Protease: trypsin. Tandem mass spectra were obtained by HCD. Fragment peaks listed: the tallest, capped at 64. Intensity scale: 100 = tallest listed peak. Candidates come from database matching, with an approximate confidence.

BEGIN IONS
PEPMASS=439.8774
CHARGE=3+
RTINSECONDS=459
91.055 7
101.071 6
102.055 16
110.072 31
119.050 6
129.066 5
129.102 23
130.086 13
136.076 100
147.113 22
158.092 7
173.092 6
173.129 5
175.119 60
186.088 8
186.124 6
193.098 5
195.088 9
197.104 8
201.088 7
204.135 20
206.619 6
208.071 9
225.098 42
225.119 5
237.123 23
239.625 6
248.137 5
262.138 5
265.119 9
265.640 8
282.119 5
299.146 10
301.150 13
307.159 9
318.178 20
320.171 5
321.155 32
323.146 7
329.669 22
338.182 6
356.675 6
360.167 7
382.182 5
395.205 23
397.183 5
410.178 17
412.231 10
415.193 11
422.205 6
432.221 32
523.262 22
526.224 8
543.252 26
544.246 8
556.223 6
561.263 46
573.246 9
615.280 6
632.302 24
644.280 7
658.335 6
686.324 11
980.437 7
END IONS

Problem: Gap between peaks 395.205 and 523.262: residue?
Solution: Observed 128.057, residue mass 128.059, matched to glutamine (Q).

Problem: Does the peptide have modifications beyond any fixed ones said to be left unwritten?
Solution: No modifications to list.

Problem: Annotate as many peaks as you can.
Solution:
101.071	immonium Q
102.055	immonium E
110.072	immonium H
129.102	y1-H2O
130.086	y1-NH3
136.076	immonium Y
147.113	y1
158.092	internal GQ-CO
173.092	internal AE-CO
173.129	a2
186.088	internal GQ
186.124	y2-H2O
195.088	internal HG
197.104	internal SH-CO
201.088	internal AE
204.135	y2
225.098	internal SH
262.138	b5++
282.119	internal SHG
301.150	y3-NH3
318.178	y3
320.171	b3-H2O
323.146	internal HGQ
338.182	b3
395.205	b4
410.178	internal SHGQ
415.193	y4-NH3
432.221	y4
523.262	b5
543.252	y5-H2O
561.263	y5
615.280	y6-NH3
632.302	y6
658.335	a6
686.324	b6
980.437	y9

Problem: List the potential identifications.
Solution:
1. ISHGQYAENNGK (0.99)

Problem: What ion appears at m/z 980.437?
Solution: m/z 980.437 is due to y9, that is, the last 9 residues (GQYAENNGK), charge 1+.

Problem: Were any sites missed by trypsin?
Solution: Zero.

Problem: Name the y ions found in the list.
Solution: y1, y2, y3, y4, y5, y6 and y9.

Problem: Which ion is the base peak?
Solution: That peak, m/z 136.076, is immonium Y: the immonium ion of tyrosine.